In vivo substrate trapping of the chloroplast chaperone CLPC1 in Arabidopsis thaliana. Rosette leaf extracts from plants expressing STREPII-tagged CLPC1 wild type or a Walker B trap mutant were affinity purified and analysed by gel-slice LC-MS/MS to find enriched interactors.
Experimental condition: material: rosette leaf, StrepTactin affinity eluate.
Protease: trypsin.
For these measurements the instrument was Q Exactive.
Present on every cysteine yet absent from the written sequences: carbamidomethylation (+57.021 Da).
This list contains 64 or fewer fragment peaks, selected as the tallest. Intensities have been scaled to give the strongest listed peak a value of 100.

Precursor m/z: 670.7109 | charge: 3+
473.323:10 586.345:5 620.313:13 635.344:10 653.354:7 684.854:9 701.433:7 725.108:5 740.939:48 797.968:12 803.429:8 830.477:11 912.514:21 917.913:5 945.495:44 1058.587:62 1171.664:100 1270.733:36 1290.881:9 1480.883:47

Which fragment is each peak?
{"y4": 473.323, "y6": 701.433, "y7": 830.477, "y8": 945.495, "y9": 1058.587, "y10": 1171.664, "y10(2+)": 586.345, "y11": 1270.733, "y13": 1480.883, "y13(2+)": 740.939, "y14(2+)": 797.968, "y17(2+)": 912.514}

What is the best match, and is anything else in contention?
SVGTANPLVLIDEIDKLGR
Confidence in the match: high, 99%

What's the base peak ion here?
Assignment for m/z 1171.664: y10, i.e. the last 10 residues (LIDEIDKLGR), charge 1+.

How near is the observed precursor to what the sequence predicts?
Calculated m/z: 670.7125; error: -2.4 ppm.

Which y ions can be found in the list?
y4, y6, y7, y8, y9, y10, y11, y13, y14 and y17.